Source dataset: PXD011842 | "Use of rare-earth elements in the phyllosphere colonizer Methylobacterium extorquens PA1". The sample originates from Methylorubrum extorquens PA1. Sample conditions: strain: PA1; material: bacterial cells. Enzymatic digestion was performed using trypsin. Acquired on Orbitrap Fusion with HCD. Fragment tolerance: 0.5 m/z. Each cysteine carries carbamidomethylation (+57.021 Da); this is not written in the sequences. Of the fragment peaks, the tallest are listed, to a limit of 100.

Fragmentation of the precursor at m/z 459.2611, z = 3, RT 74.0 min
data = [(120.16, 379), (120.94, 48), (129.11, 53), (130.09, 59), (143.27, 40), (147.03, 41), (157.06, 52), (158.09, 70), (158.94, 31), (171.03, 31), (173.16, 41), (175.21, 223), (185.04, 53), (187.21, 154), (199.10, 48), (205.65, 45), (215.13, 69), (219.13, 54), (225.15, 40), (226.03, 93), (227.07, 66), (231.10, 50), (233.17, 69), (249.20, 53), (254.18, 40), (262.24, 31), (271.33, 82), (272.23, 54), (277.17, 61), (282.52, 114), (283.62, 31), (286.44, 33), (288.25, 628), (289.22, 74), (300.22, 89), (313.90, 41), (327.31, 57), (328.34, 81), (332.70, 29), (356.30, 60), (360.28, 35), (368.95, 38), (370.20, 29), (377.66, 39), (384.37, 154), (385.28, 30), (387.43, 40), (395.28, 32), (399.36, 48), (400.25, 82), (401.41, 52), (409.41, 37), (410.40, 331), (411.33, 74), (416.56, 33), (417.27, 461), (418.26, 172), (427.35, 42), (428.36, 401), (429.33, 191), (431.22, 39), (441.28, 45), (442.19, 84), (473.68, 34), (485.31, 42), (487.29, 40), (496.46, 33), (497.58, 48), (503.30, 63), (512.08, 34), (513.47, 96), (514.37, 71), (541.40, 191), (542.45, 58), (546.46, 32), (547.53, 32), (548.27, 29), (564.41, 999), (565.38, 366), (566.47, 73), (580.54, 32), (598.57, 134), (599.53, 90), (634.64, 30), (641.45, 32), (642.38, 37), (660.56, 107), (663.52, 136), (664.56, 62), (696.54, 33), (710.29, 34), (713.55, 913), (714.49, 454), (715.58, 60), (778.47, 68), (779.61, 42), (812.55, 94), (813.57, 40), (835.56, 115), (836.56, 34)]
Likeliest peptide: RGLTLGDVFEIR
How sure: very strong, 99%
Chemical formula: C61H102N18O18
Theoretical neutral mass: 1374.7619 Da
Mass error: -0.3 ppm
Share of listed intensity explained: 57%
Protein: Formylmethanofuran dehydrogenase subunit C (Mext_1824, A0ABF7PFK3)
Protein's organism: Methylorubrum extorquens
Measured neutral mass: 1374.761 Da
Fragment annotation: {"175.21": "y1 +R", "288.25": "y2 +I", "417.27": "y3 +E", "564.41": "y4 +F", "663.52": "y5 +V", "778.47": "y6 +D", "835.56": "y7 +G", "327.31": "b3 +RGL", "428.36": "b4 +T", "541.40": "b5 +L", "598.57": "b6 +G", "713.55": "b7 +D", "812.55": "b8 +V", "399.36": "y3-H2O", "513.47": "a5", "271.33": "b5++ or y2-NH3", "120.16": "imm(F)", "542.45": "b5 isotope", "565.38": "y4 isotope", "664.56": "y5 isotope", "714.49": "b7 isotope", "779.61": "y6 isotope", "813.57": "b8 isotope", "836.56": "y7 isotope"}